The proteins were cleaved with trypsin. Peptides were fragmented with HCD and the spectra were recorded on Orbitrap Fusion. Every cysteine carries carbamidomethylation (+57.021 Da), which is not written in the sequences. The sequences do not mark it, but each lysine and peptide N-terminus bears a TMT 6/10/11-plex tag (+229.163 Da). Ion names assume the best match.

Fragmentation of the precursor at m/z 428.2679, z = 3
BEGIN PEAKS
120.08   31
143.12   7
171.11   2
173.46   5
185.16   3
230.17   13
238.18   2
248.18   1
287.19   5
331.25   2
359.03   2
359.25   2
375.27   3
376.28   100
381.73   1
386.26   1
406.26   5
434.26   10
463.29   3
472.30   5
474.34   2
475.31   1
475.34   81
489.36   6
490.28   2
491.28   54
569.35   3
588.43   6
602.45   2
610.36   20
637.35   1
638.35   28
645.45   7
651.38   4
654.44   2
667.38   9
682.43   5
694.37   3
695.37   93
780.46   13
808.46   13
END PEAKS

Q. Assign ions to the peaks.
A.
- 376.28: y1
- 475.34: y2
- 238.18: y2++
- 588.43: y3
- 645.45: y4
- 287.19: b1
- 434.26: b2
- 491.28: b3
- 638.35: b4
- 695.37: b5
- 808.46: b6
- 359.25: y1-NH3
- 406.26: a2
- 463.29: a3
- 610.36: a4
- 667.38: a5
- 780.46: a6
- 143.12: internal GL-CO
- 171.11: internal GL
- 120.08: imm F
- 230.17: whole tag

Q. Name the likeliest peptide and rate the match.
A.
1) GFGFGLVK 0.99

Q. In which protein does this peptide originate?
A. Non-selective voltage-gated ion channel VDAC2 (VDAC2, P45880), residues 32 to 39.

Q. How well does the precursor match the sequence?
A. Against the calculated m/z of 428.2690, the error is -2.5 ppm.

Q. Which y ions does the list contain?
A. y1, y2, y3 and y4.

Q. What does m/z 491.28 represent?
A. What appears at m/z 491.28 is b3, namely the first 3 residues (GFG), charge 1+.